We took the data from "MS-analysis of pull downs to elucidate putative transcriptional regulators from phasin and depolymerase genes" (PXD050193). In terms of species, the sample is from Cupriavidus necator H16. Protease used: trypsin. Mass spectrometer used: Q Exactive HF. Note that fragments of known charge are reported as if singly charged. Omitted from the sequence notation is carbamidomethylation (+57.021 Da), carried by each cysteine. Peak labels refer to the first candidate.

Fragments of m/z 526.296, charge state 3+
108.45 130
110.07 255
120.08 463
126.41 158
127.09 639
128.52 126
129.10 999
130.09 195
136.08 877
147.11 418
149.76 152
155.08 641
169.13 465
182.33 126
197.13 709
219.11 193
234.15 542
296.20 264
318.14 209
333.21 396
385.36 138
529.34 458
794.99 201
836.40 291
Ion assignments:
147.11: y1 +K
234.15: y2 +S
333.21: y3 +V
529.34: y5 +PV
155.08: b2 +(+26.02)-AG
318.14: b3 +Y
836.40: b7
129.10: y1-18
130.09: y1-17
127.09: a2
169.13: int VP-28
197.13: int VP
296.20: int VPV
120.08: immonium F
136.08: immonium Y
Leading candidate: (+26.02)-AGYFKDQIVPVVSK (probable)
Mods: an acetaldehyde adduct on the N-terminus
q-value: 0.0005
Source protein: Beta-ketothiolase BktB (bktB, Q0KBP1)
Position in protein: 193-206
Neutral mass: 1575.866 Da
Order taken from the database: A1-G2, F4-Q7, I8-V9, P10-V11